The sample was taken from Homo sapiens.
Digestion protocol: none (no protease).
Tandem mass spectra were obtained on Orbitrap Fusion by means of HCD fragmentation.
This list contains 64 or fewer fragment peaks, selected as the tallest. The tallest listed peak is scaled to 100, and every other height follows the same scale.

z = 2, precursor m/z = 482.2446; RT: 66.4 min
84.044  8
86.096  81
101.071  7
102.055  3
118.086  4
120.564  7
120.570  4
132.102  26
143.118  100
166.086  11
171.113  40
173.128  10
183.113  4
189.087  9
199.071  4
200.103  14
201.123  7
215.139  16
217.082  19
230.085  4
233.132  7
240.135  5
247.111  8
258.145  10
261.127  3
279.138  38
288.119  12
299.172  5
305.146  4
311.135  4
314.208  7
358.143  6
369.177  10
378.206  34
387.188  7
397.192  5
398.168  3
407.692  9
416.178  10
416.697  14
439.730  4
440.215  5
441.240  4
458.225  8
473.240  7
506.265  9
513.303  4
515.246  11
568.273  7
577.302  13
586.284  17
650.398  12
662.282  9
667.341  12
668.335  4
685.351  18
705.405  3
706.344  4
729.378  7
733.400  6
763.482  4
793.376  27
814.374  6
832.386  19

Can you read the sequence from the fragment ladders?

Neutral precursor mass: 962.475 Da, from m/z 482.2446 at charge 2+.

The y-ion series, read from the C-terminus, with a start of 19.018 (water plus a proton):
y1 132.102: +113.084 = L/I
y2 279.138: +147.036 = M(+15.99)
y3 378.206: +99.068 = V
y4 506.265: +128.059 = Q
y5 577.302: +71.037 = A
y6 706.344: +129.042 = E
y7 793.376: +87.032 = S
Gap between the last y ion and the whole peptide (MH+): 170.11 = a gap that could be A + V, or G + L/I

b-ion ladder, read starting at the N-terminus, from a single proton (1.007):
b2 171.113: +170.106 = a gap that could be A + V, or G + L/I
b3 258.145: +87.032 = S
b4 387.188: +129.043 = E
b5 458.225: +71.037 = A
b6 586.284: +128.059 = Q
b7 685.351: +99.067 = V
b8 832.386: +147.035 = M(+15.99)
Last b ion to whole peptide (MH+, less water): 113.09 = L/I

These steps get as far as [170.106 Da]SEAQVM[+15.9949]L, leaving the gaps open. I and L are not distinguished.

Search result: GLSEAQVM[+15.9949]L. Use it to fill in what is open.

Gap 170.106 -> GL (170.106)
Peptide mass: 962.474 Da (calculated).

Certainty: 0.99
Peak labels: a2 at 143.118 | Imm-L/I at 86.096 | b2 at 171.113 | y2 at 279.138 | y3 at 378.206 | y7 at 793.376 | y1 at 132.102 | int. SE at 217.082 | b8 at 832.386 | b7 at 685.351 | b6 at 586.284 | y2-CH4SO at 215.139 | int. AQ at 200.103 | y5 at 577.302 | b7-H2O at 667.341 | int. SEA at 288.119 | int. LS-CO at 173.128 | b3 at 258.145 | b4-H2O at 369.177 | int. SEAQ at 416.178 | y4 at 506.265 | int. SE-CO at 189.087 | b5 at 458.225 | int. VM[+15.9949] at 247.111 | Imm-E-H2O at 84.044 | int. LS at 201.123 | y3-CH4SO at 314.208 | b6-H2O at 568.273 | precursor-H2O++ at 473.240 | b4 at 387.188 | Imm-Q at 101.071 | y7-CH4SO at 729.378 | b8-H2O at 814.374 | b3-H2O at 240.135 | b5-H2O at 440.215 | int. AQV at 299.172 | y6 at 706.344 | int. SE-H2O at 199.071 | int. LS-H2O at 183.113 | y5-CH4SO at 513.303 | Imm-E at 102.055 | y2-H2O at 261.127